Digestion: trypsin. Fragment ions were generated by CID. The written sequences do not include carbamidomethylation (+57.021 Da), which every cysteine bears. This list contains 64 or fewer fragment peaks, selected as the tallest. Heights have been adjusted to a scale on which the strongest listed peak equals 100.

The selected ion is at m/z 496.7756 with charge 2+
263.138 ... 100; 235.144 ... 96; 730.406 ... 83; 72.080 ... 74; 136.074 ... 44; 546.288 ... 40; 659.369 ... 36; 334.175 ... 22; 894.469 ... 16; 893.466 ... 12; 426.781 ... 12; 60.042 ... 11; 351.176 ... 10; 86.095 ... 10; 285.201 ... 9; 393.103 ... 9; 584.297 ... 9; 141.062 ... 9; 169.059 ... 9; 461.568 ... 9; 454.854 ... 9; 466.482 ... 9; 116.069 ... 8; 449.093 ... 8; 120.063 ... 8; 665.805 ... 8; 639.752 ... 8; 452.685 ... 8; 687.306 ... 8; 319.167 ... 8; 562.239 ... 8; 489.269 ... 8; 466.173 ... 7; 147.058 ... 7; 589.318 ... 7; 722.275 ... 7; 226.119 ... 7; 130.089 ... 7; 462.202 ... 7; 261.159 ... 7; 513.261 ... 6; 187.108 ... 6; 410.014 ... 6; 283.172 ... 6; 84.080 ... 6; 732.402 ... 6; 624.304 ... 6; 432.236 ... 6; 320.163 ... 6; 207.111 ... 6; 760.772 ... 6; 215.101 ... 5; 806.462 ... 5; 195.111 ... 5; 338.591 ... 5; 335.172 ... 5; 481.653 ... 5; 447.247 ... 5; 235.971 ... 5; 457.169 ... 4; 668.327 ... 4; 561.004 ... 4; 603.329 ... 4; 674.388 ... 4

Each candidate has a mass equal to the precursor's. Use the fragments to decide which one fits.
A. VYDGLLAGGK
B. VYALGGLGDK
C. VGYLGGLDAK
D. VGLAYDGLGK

B fits best. Number of matched b and y ions: 6 for A, 10 for B, 3 for C and 3 for D.

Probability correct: 99%
Labelled peaks:
72.08	imm. V
84.08	imm. K-NH3
86.10	imm. L/I
136.07	imm. Y
235.14	a2
263.14	b2
319.17	y3
334.18	b3
447.25	y9 2+
489.27	y5
546.29	y6
659.37	y7
674.39	b7
730.41	y8
893.47	y9